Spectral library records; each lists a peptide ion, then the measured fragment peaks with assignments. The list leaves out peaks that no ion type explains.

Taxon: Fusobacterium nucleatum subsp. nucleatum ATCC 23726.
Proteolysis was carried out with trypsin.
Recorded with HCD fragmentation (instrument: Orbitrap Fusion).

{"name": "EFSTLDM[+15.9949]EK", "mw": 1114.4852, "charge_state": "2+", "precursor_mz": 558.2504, "mass": [120.081, 129.102, 130.086, 147.113, 161.092, 171.077, 189.088, 249.124, 258.146, 259.109, 263.071, 276.157, 277.118, 346.140, 359.193, 392.114, 417.201, 423.193, 447.193, 474.222, 538.221, 587.305, 633.295, 651.304, 688.356, 752.354, 775.387, 839.387], "ab": [45, 16, 8, 21, 13, 12, 9, 100, 17, 25, 6, 11, 10, 14, 15, 6, 4, 27, 5, 35, 65, 36, 4, 52, 21, 26, 52, 44], "annotation": ["imm. F", "y1-18", "y1-17", "y1", "int ST-28", "int ST-18", "int ST", "a2", "y2-18", "b2-18", "int DM[+15.9949]", "y2", "b2", "b3-18", "y3-64", "int DM[+15.9949]E", "int STLD", "y3", "b4-18", "y4-64", "y4", "y5-64", "y5-18", "y5", "y6-64", "y6", "y7-64", "y7"]}
Confidence in the match: 99%

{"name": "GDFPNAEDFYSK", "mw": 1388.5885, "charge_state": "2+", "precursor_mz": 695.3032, "mass": [129.102, 130.086, 136.076, 147.113, 173.057, 216.135, 234.145, 283.142, 397.209, 412.182, 535.746, 544.279, 659.304, 859.388, 973.425, 1053.455, 1070.478], "ab": [100, 34, 95, 69, 19, 20, 70, 33, 60, 28, 72, 62, 58, 74, 97, 18, 94], "annotation": ["y1-18", "y1-17", "imm. Y", "y1", "b2", "y2-18", "y2", "int PNA", "y3", "int PNAE", "y9^2+", "y4", "y5", "y7", "y8", "y9-17", "y9"]}
Confidence in the match: 99%

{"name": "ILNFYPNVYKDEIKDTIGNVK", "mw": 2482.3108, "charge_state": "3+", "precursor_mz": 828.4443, "mass": [199.181, 212.104, 227.176, 228.134, 234.125, 246.183, 262.119, 311.172, 341.220, 375.202, 417.249, 460.292, 474.239, 488.286, 530.338, 631.377, 728.399, 746.413, 761.907, 844.445, 868.454, 874.503, 907.989, 908.480, 916.997, 987.598, 990.029, 998.525, 999.029, 1072.059, 1116.619, 1129.077, 1231.653, 1359.745, 1522.814, 1832.961, 1833.955], "ab": [96, 39, 51, 28, 39, 8, 37, 51, 39, 27, 30, 9, 19, 13, 7, 28, 8, 24, 10, 12, 13, 25, 10, 20, 100, 11, 8, 26, 41, 11, 13, 15, 29, 24, 28, 9, 13], "annotation": ["a2", "int PN", "b2", "int LN", "int NF-28", "y2", "int NF", "int PNV", "b3", "int LNF", "y4", "a4", "int YPNV", "b4", "y5", "y6", "y7-18", "y7", "y13^2+", "b7-18", "y15^2+", "y8", "y16-18^2+", "y16-17^2+", "y16^2+", "y9", "y17-17^2+", "y17^2+", "y17^2+ M+1", "y18^2+", "y10", "y19^2+", "y11", "y12", "y13", "y16", "y16 M+1"]}
Confidence in the match: 99%

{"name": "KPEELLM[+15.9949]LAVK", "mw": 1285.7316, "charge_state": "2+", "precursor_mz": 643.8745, "mass": [129.104, 130.088, 147.115, 209.132, 226.159, 228.174, 246.185, 317.222, 337.184, 356.150, 429.233, 547.827, 577.332, 579.829, 582.321, 597.341, 635.371, 690.419, 710.413, 793.455, 803.508, 857.464, 868.553, 932.560, 970.529, 1041.574, 1061.594, 1158.660], "ab": [100, 34, 65, 10, 28, 9, 39, 17, 10, 19, 32, 15, 12, 23, 9, 11, 12, 13, 24, 13, 10, 29, 12, 18, 12, 21, 24, 40], "annotation": ["y1-18", "y1-17", "y1", "b2-17", "b2", "y2-18", "y2", "y3", "b3-18", "int PEE", "b7^2+", "y10-64^2+", "y5", "y10^2+", "int PEELL", "b5", "parent-17^2+", "y6", "b6", "b7-64", "y7", "b7", "y8-64", "y8", "b8", "b9", "y9", "y10"]}
Confidence in the match: 99%

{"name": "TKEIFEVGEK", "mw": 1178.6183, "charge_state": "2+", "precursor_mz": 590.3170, "mass": [120.080, 129.102, 130.085, 147.112, 157.097, 187.071, 212.139, 213.125, 215.140, 230.150, 243.134, 258.144, 261.159, 268.130, 276.156, 277.118, 286.140, 315.165, 333.178, 341.182, 359.193, 372.192, 376.187, 390.203, 414.235, 432.246, 472.275, 519.247, 531.278, 539.792, 543.277, 561.290, 581.314, 581.808, 708.357, 821.442, 932.471, 950.484], "ab": [6, 100, 5, 10, 1, 2, 9, 5, 3, 24, 5, 5, 3, 2, 4, 11, 9, 2, 25, 6, 18, 4, 4, 8, 3, 26, 3, 9, 3, 7, 4, 11, 2, 2, 29, 27, 9, 53], "annotation": ["imm. F", "y1-18", "y1-17", "y1", "int VG", "int GE", "b2-18", "b2-17", "int EI-28", "b2", "int EI", "y2-18", "int IF", "int EVG-18", "y2", "int FE", "int EVG", "y3-18", "y3", "b3-18", "b3", "int EIF-18", "int FEV", "int EIF", "y4-18", "y4", "b4", "int EIFE", "y9-17^2+", "y9^2+", "y5-18", "y5", "parent-18^2+", "parent-17^2+", "y6", "y7", "y8-18", "y8"]}
Confidence in the match: 99%